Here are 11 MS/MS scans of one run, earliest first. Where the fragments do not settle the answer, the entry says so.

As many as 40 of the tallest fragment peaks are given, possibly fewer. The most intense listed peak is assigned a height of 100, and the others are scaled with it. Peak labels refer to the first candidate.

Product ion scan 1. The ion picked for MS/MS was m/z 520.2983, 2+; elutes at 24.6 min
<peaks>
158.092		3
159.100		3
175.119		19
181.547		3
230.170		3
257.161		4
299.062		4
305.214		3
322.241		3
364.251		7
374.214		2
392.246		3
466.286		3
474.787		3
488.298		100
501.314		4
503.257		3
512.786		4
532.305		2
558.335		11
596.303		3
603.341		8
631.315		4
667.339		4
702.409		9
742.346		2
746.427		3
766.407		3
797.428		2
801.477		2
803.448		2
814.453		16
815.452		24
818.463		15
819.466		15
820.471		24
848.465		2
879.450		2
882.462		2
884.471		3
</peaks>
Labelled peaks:
m/z 158.092: y1-NH3
m/z 175.119: y1
m/z 257.161: y2-NH3
m/z 305.214: intact tag
m/z 364.251: a1
m/z 392.246: b1
m/z 488.298: parent-CH4SO^2
m/z 501.314: y5
m/z 532.305: b3-CH4SO
m/z 596.303: b3
m/z 603.341: b4-CH4SO
m/z 667.339: b4
m/z 702.409: b5-CH4SO
m/z 766.407: b5
m/z 801.477: b6-CH4SO
Putative peptide: [TMTpro]-SM[Oxidation]GAVVR
Probability: 0.99
PTMs: a TMTpro tag on the N-terminus and oxidation on M2
Elemental formula: C37[13C]7H79N11[15N]2O13S
Error: +0.4 ppm
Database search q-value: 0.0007
Precursor neutral mass: 1038.582 Da

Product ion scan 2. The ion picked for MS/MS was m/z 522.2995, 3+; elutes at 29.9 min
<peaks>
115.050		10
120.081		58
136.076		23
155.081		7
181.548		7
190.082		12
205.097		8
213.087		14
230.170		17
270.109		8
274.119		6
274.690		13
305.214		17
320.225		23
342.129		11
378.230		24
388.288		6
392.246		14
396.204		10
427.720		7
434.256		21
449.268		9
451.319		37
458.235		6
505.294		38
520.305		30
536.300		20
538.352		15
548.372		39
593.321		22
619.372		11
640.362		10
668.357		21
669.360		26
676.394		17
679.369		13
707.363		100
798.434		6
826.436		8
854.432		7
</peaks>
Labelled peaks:
m/z 274.690: y2^2
m/z 305.214: intact tag
m/z 342.129: internal PED
m/z 392.246: b1
m/z 451.319: y1
m/z 520.305: b2
m/z 548.372: y2
m/z 619.372: b3
m/z 676.394: b4
Putative peptide: [TMTpro]-SQVGPEDPK[TMTpro]
Probability: 0.99
PTMs: a TMTpro tag on the N-terminus and a TMTpro tag on K9
Elemental formula: C56[13C]14H115N13[15N]4O22
Error: +0.8 ppm
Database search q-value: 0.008
Precursor neutral mass: 1563.877 Da

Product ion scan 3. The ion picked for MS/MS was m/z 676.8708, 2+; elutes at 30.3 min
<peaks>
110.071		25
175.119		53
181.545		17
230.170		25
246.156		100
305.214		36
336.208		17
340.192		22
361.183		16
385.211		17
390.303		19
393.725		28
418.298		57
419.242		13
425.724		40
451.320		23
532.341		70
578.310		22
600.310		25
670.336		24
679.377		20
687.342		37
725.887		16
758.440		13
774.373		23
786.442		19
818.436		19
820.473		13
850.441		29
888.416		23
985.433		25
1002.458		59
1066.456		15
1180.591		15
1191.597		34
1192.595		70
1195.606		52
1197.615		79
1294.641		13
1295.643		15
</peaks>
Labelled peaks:
m/z 175.119: y1
m/z 305.214: intact tag
m/z 361.183: y3
m/z 687.342: y7-H2O
m/z 818.436: y8
m/z 820.473: b5
Putative peptide: [TMTpro]-TELTAATGER
Probability: 0.90
PTMs: a TMTpro tag on the N-terminus
Elemental formula: C50[13C]7H98N14[15N]2O21
Error: +0.2 ppm
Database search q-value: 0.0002
Precursor neutral mass: 1351.727 Da

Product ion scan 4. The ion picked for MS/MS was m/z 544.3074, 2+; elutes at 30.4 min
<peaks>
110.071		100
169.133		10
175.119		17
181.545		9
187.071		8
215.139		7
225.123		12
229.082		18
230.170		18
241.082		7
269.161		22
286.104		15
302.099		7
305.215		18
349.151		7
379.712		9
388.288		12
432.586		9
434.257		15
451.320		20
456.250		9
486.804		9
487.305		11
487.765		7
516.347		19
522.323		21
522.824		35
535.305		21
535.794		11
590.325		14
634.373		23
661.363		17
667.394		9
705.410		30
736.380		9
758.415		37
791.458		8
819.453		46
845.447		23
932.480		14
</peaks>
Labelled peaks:
m/z 110.071: imm H
m/z 269.161: y2
m/z 305.215: intact tag
m/z 434.257: b1
m/z 535.305: b2
m/z 535.794: parent-NH3^2
m/z 634.373: b3
m/z 705.410: b4
m/z 791.458: a5
m/z 819.453: b5
Putative peptide: [TMTpro]-ETVANHL
Probability: 0.95
PTMs: a TMTpro tag on the N-terminus
Elemental formula: C41[13C]7H79N11[15N]2O15
Error: +0.8 ppm
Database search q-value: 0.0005
Precursor neutral mass: 1086.600 Da

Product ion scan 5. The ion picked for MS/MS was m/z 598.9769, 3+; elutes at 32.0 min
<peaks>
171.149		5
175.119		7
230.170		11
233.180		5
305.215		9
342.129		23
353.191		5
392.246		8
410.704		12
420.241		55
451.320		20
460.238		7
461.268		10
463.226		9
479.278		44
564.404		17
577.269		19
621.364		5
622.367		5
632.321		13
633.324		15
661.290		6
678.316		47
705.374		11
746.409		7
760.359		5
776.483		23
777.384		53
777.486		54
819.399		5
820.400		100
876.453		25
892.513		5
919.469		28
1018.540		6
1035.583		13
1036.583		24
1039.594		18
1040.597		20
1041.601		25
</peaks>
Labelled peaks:
m/z 175.119: y1
m/z 305.215: intact tag
m/z 342.129: internal PED
m/z 392.246: b1
m/z 461.268: b2-H2O
m/z 463.226: y4
m/z 479.278: b2
m/z 577.269: y5
m/z 661.290: y6-NH3
m/z 678.316: y6
m/z 705.374: b4
m/z 760.359: y7-NH3
m/z 777.384: y7
m/z 820.400: b5
m/z 876.453: y8
m/z 919.469: b6
m/z 1018.540: b7
Putative peptide: [TMTpro]-SSPEDVVVTNSSNR
Probability: 0.99
PTMs: a TMTpro tag on the N-terminus
Elemental formula: C67[13C]7H124N20[15N]2O29
Error: +0.5 ppm
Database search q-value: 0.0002
Precursor neutral mass: 1793.909 Da

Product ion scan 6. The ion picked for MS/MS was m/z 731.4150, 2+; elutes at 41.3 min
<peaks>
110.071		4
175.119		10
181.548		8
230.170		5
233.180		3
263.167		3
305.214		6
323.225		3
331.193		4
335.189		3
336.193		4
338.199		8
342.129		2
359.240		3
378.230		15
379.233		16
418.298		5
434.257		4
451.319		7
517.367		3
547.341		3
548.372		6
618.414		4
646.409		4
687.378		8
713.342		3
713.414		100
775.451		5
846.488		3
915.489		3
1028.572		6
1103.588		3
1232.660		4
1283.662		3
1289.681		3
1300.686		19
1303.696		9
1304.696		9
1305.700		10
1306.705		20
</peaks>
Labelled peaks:
m/z 175.119: y1
m/z 305.214: intact tag
m/z 335.189: y6-H2O^2
m/z 359.240: y3
m/z 434.257: b1
m/z 547.341: b2
m/z 618.414: a3
m/z 646.409: b3
m/z 687.378: y6
m/z 775.451: b4
m/z 846.488: b5
m/z 915.489: y8
m/z 1028.572: y9
m/z 1103.588: b7
Putative peptide: [TMTpro]-ELVEAQELAR
Probability: 0.99
PTMs: a TMTpro tag on the N-terminus
Elemental formula: C57[13C]7H109N15[15N]2O21
Error: -0.3 ppm
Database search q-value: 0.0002
Precursor neutral mass: 1460.815 Da

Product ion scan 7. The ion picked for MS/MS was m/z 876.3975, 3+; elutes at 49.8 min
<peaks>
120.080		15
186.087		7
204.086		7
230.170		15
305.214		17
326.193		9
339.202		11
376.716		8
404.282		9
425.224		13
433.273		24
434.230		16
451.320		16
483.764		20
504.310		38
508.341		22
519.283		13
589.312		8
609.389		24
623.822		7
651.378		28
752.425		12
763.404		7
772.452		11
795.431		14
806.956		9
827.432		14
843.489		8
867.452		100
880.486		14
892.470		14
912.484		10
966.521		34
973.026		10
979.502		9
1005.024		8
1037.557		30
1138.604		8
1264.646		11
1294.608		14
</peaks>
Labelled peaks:
m/z 795.431: y6
m/z 892.470: y7
m/z 979.502: y8
m/z 1294.608: y11
Putative peptide: [Acetyl]-AQGNNYGQTSNGVADESPNMLVYR
Probability: 0.60
Precursor neutral mass: 2626.171 Da

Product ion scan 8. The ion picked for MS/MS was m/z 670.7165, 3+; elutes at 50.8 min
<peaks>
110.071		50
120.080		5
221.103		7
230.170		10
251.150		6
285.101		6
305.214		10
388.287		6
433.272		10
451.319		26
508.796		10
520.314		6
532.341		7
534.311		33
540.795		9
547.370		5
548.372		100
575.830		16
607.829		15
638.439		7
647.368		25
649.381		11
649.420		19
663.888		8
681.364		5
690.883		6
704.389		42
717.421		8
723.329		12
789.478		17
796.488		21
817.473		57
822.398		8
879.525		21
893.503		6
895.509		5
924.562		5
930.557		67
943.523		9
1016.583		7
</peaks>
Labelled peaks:
m/z 110.071: imm H
m/z 120.080: imm F
m/z 251.150: internal LH
m/z 285.101: internal HM[Oxidation]
m/z 305.214: intact tag
m/z 433.272: b2
m/z 451.319: y1
m/z 508.796: y6-CH4SO^2
m/z 532.341: b3
m/z 534.311: b8^2
m/z 540.795: y6^2
m/z 548.372: y2
m/z 607.829: b9^2
m/z 647.368: b4
m/z 649.381: parent-CH4SO^3
m/z 649.420: y3
m/z 681.364: b10^2
m/z 704.389: b5
m/z 789.478: a6
m/z 796.488: y4
m/z 817.473: b6
m/z 879.525: y5-CH4SO
m/z 930.557: b7
m/z 943.523: y5
m/z 1016.583: y6-CH4SO
Putative peptide: [TMTpro]-GAVDGILHM[Oxidation]FTPK[TMTpro]
Probability: 0.99
PTMs: a TMTpro tag on the N-terminus, oxidation on M9 and a TMTpro tag on K13
Elemental formula: C79[13C]14H150N18[15N]4O24S
Error: +0.6 ppm
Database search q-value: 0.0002
Precursor neutral mass: 2009.128 Da

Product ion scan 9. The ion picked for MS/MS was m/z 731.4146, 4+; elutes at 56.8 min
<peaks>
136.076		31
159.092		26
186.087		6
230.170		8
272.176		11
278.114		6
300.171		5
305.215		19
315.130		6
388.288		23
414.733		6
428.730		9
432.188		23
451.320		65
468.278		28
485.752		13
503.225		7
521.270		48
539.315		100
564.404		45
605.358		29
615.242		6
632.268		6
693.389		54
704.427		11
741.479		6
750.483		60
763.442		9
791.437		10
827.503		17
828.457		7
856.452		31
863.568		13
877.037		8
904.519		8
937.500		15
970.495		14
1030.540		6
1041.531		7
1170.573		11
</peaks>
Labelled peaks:
m/z 136.076: imm Y
m/z 159.092: imm W
m/z 186.087: internal NA
m/z 272.176: internal WI-CO
m/z 278.114: internal YN
m/z 300.171: internal WI
m/z 305.215: intact tag
m/z 315.130: internal NAE
m/z 432.188: internal PGYN
m/z 451.320: y1
m/z 468.278: b1
m/z 503.225: internal PGYNA
m/z 539.315: b2
m/z 564.404: y2
m/z 605.358: internal GDK[TMTpro]
m/z 632.268: internal PGYNAE
m/z 693.389: b4
m/z 704.427: internal VGDK[TMTpro]
m/z 741.479: y6^2
m/z 750.483: y3
m/z 791.437: internal GDK[TMTpro]W
m/z 827.503: y8^2
m/z 828.457: a5
m/z 856.452: b5
m/z 863.568: y4
m/z 877.037: y9^2
m/z 937.500: b12^2
m/z 970.495: b6
m/z 1030.540: b13^2
m/z 1041.531: b7
m/z 1170.573: b8
Putative peptide: [TMTpro]-YAPGYNAEVGDK[TMTpro]WIWLK[TMTpro]
Probability: 0.99
PTMs: a TMTpro tag on the N-terminus, a TMTpro tag on K12 and a TMTpro tag on K17
Elemental formula: C121[13C]21H211N25[15N]6O34
Error: +1.1 ppm
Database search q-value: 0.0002
Precursor neutral mass: 2921.629 Da

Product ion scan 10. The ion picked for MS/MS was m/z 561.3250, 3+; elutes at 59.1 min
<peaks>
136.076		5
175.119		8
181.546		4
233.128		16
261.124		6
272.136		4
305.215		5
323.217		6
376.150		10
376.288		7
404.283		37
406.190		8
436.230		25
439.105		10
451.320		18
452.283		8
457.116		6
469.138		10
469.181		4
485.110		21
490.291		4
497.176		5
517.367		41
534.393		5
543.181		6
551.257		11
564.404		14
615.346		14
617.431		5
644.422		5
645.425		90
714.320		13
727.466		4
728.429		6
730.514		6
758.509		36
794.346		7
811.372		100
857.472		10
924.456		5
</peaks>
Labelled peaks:
m/z 136.076: imm Y
m/z 175.119: y1
m/z 233.128: internal PY-CO
m/z 261.124: internal PY
m/z 272.136: y2-NH3
m/z 305.215: intact tag
m/z 376.150: internal PYD
m/z 376.288: a1
m/z 404.283: b1
m/z 406.190: y6^2
m/z 436.230: y3
m/z 517.367: b2
m/z 551.257: y4
m/z 617.431: a3
m/z 645.425: b3
m/z 714.320: y5
m/z 730.514: a4
m/z 758.509: b4
m/z 794.346: y6-NH3
m/z 811.372: y6
m/z 924.456: y7
Putative peptide: [TMTpro]-VIQIIPYDFNR
Probability: 0.99
PTMs: a TMTpro tag on the N-terminus
Elemental formula: C73[13C]7H125N17[15N]2O20
Error: +0.5 ppm
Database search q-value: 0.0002
Precursor neutral mass: 1680.953 Da

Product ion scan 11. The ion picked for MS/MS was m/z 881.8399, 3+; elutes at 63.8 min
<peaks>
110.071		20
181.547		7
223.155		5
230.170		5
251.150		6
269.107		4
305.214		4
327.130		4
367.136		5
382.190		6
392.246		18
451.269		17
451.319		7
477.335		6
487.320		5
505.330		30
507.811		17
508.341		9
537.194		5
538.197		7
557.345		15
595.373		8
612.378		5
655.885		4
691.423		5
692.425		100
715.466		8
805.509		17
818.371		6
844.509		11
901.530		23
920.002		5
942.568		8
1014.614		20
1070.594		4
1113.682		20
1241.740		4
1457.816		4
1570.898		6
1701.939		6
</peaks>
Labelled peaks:
m/z 110.071: imm H
m/z 223.155: internal HL-CO
m/z 251.150: internal HL
m/z 269.107: internal MH
m/z 305.214: intact tag
m/z 382.190: internal LMH
m/z 392.246: b1
m/z 451.319: y1
m/z 477.335: a2
m/z 487.320: b2-H2O
m/z 505.330: b2
m/z 508.341: y2
m/z 595.373: y3
m/z 692.425: y4
m/z 715.466: b4
m/z 805.509: y5
m/z 844.509: b5
m/z 901.530: b6
m/z 920.002: b14^2
m/z 942.568: y6
m/z 1014.614: b7
m/z 1113.682: b8
m/z 1241.740: b9
m/z 1457.816: b11
m/z 1570.898: b12
m/z 1701.939: b13
Putative peptide: [TMTpro]-SIPLEGLVQSELMHLPSGK[TMTpro]
Probability: 0.99
PTMs: a TMTpro tag on the N-terminus and a TMTpro tag on K19
Elemental formula: C106[13C]14H201N25[15N]4O34S
Error: +0.6 ppm
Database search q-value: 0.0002
Precursor neutral mass: 2642.498 Da

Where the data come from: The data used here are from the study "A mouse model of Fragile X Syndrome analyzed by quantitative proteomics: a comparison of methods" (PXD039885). The sample comes from Mus musculus. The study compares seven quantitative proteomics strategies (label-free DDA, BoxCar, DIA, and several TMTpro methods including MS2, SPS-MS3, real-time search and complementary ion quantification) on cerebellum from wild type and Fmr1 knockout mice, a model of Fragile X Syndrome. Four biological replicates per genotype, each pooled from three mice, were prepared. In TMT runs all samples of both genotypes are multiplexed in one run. Recorded for this sample: material: cerebellum; tmt mix: wild type and Fmr1 knockout. Digestion protease: trypsin. Spectra from Orbitrap Eclipse, fragmentation method HCD.